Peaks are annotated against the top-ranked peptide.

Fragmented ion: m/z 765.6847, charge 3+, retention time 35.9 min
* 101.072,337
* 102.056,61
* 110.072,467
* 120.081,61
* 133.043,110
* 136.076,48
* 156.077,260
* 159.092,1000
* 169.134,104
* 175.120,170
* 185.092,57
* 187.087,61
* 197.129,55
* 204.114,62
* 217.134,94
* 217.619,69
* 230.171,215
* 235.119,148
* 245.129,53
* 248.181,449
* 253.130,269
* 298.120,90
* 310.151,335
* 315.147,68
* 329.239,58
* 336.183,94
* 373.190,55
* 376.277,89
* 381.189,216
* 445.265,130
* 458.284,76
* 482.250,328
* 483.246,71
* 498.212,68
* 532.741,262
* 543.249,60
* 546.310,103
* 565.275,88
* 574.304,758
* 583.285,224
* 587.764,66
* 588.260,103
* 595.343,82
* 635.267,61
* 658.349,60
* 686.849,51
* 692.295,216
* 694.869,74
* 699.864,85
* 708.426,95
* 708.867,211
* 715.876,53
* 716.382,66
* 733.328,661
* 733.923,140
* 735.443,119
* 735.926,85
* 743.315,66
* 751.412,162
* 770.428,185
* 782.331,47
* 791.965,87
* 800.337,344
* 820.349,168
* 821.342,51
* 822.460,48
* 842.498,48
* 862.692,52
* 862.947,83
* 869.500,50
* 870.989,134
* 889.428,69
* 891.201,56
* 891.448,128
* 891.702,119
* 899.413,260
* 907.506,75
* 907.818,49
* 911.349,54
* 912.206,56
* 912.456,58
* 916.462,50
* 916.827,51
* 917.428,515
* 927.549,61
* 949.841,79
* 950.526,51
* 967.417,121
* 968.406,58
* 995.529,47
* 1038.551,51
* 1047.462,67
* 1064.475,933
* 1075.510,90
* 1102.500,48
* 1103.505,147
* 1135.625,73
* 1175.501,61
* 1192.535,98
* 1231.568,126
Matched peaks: immonium Q (101.07); immonium E (102.06); immonium H (110.07); immonium F (120.08); immonium C(cam) (133.04); immonium Y (136.08); immonium W (159.09); y(1) (175.12); cleaved tag (230.17); b(1) (329.24); internal-QPF (373.19); b(2) (458.28); y(3) (498.21); y(8)++ (532.74); y(9)-NH3++ (588.26); y(4) (635.27); y(5) (692.30); b(4) (733.33); y(6) (820.35); a(6) (889.43); b(13)++ (899.41); b(6) (917.43); y(7) (967.42); y(8)-NH3 (1047.46); y(8) (1064.48); a(7) (1075.51); b(7) (1103.51); y(9)-NH3 (1175.50); y(9) (1192.54); b(8) (1231.57)
Putative peptide: (tmt)-VEC(cam)DPSWQPFQGHC(cam)YR (confident)
PTMs: a TMT 6/10/11-plex tag on the N-terminus, carbamidomethylation on C3 and carbamidomethylation on C14; Calculated monoisotopic mass: 2294.0200 Da; Share of listed intensity explained: 45%; Backbone bonds with an ion: 12 of 15; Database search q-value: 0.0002; Protein match: C-type mannose receptor 2 (Mrc2, Q4TU93); Species: Rattus norvegicus; Order not shown by the fragments: C3-D4, P5-S6, C14-Y15

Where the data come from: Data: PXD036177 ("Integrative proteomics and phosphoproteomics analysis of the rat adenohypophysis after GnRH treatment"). The sample material stems from Rattus norvegicus. The sample: material: adenohypophysis; multiplexed conditions: negative control and GnRH (gonadorelin) treated. Digestion enzyme: trypsin. Recorded with HCD fragmentation (instrument: Q Exactive HF).